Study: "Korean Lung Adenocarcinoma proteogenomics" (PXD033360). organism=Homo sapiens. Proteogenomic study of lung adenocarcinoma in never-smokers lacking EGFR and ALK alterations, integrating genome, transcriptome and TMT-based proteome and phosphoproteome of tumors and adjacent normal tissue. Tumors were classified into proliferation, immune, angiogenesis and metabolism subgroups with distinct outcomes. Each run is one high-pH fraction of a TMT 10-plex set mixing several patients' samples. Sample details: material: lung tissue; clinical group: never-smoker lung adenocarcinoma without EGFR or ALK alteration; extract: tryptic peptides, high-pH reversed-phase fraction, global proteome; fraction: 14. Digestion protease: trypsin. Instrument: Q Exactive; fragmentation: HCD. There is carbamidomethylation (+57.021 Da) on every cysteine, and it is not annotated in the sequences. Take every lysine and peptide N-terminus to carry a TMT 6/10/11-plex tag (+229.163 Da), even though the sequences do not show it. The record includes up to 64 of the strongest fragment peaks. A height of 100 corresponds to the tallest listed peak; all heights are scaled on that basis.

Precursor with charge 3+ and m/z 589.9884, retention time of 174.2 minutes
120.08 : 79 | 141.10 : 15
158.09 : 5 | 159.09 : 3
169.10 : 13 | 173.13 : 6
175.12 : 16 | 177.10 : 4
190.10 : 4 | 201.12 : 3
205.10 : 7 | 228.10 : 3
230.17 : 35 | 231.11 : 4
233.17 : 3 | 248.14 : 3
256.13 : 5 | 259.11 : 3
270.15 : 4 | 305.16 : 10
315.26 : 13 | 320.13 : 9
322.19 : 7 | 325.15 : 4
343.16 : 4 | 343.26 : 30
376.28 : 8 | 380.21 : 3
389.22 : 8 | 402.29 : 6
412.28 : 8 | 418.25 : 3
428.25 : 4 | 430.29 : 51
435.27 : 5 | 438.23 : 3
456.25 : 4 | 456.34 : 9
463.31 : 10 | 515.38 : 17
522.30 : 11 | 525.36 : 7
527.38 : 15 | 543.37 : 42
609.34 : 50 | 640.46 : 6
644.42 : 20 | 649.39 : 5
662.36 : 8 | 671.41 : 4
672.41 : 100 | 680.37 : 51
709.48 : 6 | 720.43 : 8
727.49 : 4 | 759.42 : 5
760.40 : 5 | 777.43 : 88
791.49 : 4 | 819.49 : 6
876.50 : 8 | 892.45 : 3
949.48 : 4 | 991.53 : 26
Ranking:
* LSLEFGDPASSLFR (prob. 0.99)
Molecular formula: C78[13C]4H127N18[15N]O24 | Theoretical neutral mass: 1766.9406 Da | Mass error: +1.6 ppm | Explained intensity: 88% | Bonds covered: 13 of 13 | Protein: 2',5'-phosphodiesterase 12 (PDE12, Q6L8Q7) | Protein's organism: Homo sapiens
Explained peaks:
ion	m/z
b4	672.41
y7	777.43
immonium F	120.08
y6	680.37
b2	430.29
y5	609.34
b3	543.37
tag ion	230.17
b1	343.26
b7	991.53
a4	644.42
a3	515.38
y1	175.12
internal PA-CO	141.10
internal PA	169.10
a1	315.26
y4	522.30
y2-NH3	305.16
internal FGD	320.13
y7(2+)	389.22
y6-H2O	662.36
b6	876.50
b2-H2O	412.28
b3-H2O	525.36
y2	322.19
internal FG	205.10
a2	402.29
internal SL-CO	173.13
b5	819.49
y1-NH3	158.09
internal PAS	256.13
y3	435.27
y7-H2O	759.42
y7-NH3	760.40
internal PASSL	456.25
internal FG-CO	177.10
y9	949.48
a5	791.49
internal PASS	343.16
y3-NH3	418.25
y7-H2O(2+)	380.21
y8	892.45
internal SL	201.12